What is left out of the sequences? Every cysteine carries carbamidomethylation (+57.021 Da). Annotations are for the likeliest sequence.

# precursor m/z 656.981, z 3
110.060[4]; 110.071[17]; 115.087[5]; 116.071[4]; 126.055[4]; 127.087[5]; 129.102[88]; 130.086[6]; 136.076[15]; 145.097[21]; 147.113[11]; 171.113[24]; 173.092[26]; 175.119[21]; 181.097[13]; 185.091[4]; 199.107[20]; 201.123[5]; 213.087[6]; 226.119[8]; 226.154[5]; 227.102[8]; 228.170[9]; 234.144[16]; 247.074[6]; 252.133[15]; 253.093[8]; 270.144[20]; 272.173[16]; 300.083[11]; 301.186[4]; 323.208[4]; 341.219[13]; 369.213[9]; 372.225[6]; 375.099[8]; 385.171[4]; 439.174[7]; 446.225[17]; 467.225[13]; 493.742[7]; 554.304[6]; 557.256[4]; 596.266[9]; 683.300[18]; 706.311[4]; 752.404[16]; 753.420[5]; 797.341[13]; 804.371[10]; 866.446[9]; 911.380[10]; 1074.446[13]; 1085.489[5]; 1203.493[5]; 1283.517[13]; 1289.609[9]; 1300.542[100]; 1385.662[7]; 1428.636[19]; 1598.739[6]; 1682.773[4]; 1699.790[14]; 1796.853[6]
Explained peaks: immonium Y (136.08), a2 (145.10), AV internal (171.11), b2 (173.09), y1 (175.12), TP-H2O internal (181.10), TP internal (199.11), KP internal (226.15), PE internal (227.10), VK internal (228.17), b3-H2O (252.13), b3 (270.14), PTAV internal (369.21), y3 (467.23), y4 (596.27), y5 (683.30), y11-NH3++ (706.31), y6 (797.34), y7 (911.38), y8 (1074.45), y9 (1203.49), y10-NH3 (1283.52), y10 (1300.54), y11 (1428.64), y13 (1598.74), y14-NH3 (1682.77), y14 (1699.79), y15 (1796.85)
Peptide matches:
1) ATPTAVKPEYNNSEYER [99%]
Modified residues: none | Molecular formula: C85H129N23O31 | Neutral mass: 1967.921 Da | Residues whose order the peaks leave open: A1-T2, A5-V6, Y15-E16

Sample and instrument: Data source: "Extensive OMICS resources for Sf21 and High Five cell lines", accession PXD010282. Species listed for the study: Spodoptera frugiperda and Trichoplusia ni. Experimental condition: strain: Sf21; material: cells; extract: tryptic peptides, high pH reversed-phase prefractionated; method: MaxQuant Andromeda peak list, HCD FTMS. Peptides were generated by digestion with trypsin. Multiply charged fragments may be listed at their singly charged m/z, since the data were charge-deconvoluted.